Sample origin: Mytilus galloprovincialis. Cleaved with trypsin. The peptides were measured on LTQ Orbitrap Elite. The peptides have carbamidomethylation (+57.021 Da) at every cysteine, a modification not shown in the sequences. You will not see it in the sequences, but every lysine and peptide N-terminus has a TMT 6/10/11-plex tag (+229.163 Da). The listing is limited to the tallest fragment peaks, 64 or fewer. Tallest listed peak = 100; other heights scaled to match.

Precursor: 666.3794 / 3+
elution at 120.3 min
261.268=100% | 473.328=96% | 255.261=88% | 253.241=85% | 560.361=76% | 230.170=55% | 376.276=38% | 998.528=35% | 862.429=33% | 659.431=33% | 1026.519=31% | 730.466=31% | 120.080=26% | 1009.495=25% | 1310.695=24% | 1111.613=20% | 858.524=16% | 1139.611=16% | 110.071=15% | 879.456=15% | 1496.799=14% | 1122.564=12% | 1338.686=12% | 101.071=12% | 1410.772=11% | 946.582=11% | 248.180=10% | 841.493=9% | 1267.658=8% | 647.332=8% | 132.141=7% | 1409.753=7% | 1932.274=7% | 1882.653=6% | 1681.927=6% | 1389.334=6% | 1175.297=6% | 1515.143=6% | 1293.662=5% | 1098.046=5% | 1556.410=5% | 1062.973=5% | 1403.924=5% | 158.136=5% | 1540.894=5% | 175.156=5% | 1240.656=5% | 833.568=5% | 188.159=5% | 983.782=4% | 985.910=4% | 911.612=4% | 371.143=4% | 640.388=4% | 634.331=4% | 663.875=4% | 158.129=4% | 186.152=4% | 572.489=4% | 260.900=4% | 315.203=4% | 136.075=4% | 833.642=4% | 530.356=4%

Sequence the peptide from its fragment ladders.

The neutral mass is 1996.116 Da for the 3+ precursor at m/z 666.3794.

From the C-terminus, the y series, with water plus one proton (19.018) as its origin:
y1 376.276: +357.258 = K(+229.16)
y2 473.328: +97.052 = P
y3 560.361: +87.033 = S
y4 659.431: +99.070 = V
y5 730.466: +71.035 = A
y6 858.524: +128.058 = Q
Last y ion to MH+: 1138.60 = unidentified residues

b ladder as read from the N-terminus, with a proton (1.007) as the base:
b ion 879.456: +878.449 = unidentified residues
b ion 1026.519: +147.063 = F
b ion 1139.611: +113.092 = L/I
b ion 1267.658: +128.047 = Q
b ion 1338.686: +71.028 = A

Sequence with mass gaps: (878.449 Da)FLQAVSPK. L = Leu or Ile.

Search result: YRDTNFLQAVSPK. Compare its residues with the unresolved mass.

878.449 = [TMT6plex]-YRDTN (calculated 878.445)
Peptide mass: 1996.115 Da (calculated).

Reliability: firm
Fragment ions: 101.071 imm. Q | 120.080 imm. F | 136.075 imm. Y | 230.170 cleaved tag | 376.276 y1 | 473.328 y2 | 560.361 y3 | 634.331 b8++ | 647.332 b3-NH3 | 659.431 y4 | 730.466 y5 | 841.493 y6-NH3 | 858.524 y6 | 862.429 b5-NH3 | 879.456 b5 | 998.528 a6 | 1009.495 b6-NH3 | 1026.519 b6 | 1111.613 a7 | 1122.564 b7-NH3 | 1139.611 b7 | 1267.658 b8 | 1338.686 b9